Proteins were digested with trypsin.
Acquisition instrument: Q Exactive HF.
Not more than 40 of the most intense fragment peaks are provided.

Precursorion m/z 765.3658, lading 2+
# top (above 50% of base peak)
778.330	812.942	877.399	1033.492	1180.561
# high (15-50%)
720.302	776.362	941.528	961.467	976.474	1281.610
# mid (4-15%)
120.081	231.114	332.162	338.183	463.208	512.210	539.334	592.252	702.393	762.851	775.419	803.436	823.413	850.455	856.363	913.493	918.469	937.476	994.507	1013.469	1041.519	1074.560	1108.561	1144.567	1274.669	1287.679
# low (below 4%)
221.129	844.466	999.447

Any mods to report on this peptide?
Yes, modified as follows: carbamidomethylation on C12.

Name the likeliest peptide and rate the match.
#1 FTTFGVVWEGAC(cam)R (confidence 0.99)

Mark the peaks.
120.08 [imm(F)], 221.13 [a2], 231.11 [b2-H2O], 332.16 [b3-H2O], 463.21 [y4], 592.25 [y5], 778.33 [y6], 877.40 [y7], 976.47 [y8], 1033.49 [y9], 1180.56 [y10], 1281.61 [y11]

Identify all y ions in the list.
y4, y5, y6, y7, y8, y9, y10 and y11.

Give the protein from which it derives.
CRAL/TRIO domain-containing protein (TGVEG_254390, V4Z4N8, Toxoplasma gondii), residues 413 to 425; number of other genes with the same peptide: 1.